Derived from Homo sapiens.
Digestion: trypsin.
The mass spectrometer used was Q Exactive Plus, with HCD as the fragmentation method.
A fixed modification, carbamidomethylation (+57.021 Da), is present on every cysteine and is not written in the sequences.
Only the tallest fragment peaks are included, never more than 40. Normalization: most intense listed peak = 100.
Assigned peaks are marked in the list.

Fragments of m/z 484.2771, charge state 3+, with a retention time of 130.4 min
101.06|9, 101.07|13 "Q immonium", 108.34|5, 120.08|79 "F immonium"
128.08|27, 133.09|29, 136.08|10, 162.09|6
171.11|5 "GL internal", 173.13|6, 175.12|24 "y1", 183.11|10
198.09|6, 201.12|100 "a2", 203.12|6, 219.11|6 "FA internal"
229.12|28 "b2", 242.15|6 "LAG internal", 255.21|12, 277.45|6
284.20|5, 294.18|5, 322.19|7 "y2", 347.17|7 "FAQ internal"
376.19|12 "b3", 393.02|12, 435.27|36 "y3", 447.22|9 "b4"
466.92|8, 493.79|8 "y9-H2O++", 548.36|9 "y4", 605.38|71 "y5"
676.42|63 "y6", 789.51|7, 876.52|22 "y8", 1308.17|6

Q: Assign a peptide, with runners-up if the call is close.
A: DLFAQSLAGLLFR [99%]

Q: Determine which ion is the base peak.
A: Ion: a2. m/z: 201.12. Corresponds to the first 2 residues (DL), charge 1+, minus CO.

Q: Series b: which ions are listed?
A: b2, b3 and b4.

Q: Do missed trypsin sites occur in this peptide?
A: Zero missed sites.

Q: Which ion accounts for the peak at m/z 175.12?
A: m/z 175.12 = y1; the last residue (R), charge 1+.